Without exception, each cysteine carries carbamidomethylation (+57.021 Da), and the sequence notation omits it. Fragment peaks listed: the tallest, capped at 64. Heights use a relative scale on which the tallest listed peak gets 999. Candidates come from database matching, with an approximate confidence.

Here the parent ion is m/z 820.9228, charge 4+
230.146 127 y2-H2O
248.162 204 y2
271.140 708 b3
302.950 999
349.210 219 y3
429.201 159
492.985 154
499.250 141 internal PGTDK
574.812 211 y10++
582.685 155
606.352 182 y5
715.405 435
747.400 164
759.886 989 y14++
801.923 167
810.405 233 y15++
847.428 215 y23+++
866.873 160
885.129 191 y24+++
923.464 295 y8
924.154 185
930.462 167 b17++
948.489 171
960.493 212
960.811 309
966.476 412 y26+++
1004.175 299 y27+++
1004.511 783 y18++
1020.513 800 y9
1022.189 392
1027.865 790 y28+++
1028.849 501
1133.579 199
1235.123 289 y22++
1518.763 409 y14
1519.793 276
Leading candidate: AQALEDLAGFKELFQTPGTDKPTTDEKTTK (confidence 0.99)
Modifications: none; Chemical formula: C144H230N36O51; Monoisotopic mass: 3279.6511 Da; Precursor error: +3.4 ppm; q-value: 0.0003; From protein: Proliferation marker protein Ki-67 (MKI67, P46013); Position in protein: 2310-2339; Organism: Homo sapiens; Order not fixed by the main ion series: A1-Q2, E5-D6, G9-E12, L13-Q15, G18-D20, T23-D25, E26-K27, T29-K30

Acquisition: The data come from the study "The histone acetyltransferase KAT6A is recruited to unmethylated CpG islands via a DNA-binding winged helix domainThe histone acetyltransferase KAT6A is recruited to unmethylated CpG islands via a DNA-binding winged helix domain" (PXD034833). Source species: Homo sapiens. Recorded for this sample: strain: HEK293; material: cells; extract: FLAG immunoprecipitation. The protease used was trypsin. Instrument used: Q Exactive HF. Fragmentation used: HCD.